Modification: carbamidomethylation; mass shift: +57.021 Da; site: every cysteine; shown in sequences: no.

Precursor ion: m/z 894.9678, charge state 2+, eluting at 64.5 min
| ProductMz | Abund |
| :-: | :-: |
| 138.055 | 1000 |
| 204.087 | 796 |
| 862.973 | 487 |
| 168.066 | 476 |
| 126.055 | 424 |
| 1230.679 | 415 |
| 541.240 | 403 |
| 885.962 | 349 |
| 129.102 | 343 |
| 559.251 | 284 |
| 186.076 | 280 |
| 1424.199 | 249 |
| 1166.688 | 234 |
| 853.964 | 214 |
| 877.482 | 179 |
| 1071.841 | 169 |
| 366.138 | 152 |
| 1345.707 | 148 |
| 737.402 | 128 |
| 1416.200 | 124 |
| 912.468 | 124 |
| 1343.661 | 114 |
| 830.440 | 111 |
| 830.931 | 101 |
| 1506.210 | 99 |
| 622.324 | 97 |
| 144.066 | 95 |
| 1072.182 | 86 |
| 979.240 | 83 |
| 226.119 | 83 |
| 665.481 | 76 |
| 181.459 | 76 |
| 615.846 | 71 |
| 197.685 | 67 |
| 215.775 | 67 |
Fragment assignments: y6 622.324, y9 877.482, y12 1230.679, y12++ 615.846, y13 1345.707, y14++ 737.402, y15++ 830.440, b4 559.251, b7 912.468, y1-H2O 129.102, y12-CH4SO 1166.688, b4-H2O 541.240, p-CH4SO++ 862.973, p-H2O++ 885.962
ID: EWKDPQKGVVTGGM[Oxidation]IK [fairly high, 90%]
Modifications: oxidation on M14; Formula: C79H129N21O24S; Error: -1.7 ppm; Bond coverage: 6 of 15; Neutral mass: 1787.921 Da; Order taken from the database: P5-K7, G8-V10, T11-K16

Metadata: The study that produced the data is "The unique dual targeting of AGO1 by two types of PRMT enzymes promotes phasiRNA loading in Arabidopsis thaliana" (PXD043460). Species sampled: Arabidopsis thaliana. Sample details: extract: in-gel trypsin digest. The digesting enzyme was trypsin. Acquisition instrument: Q Exactive.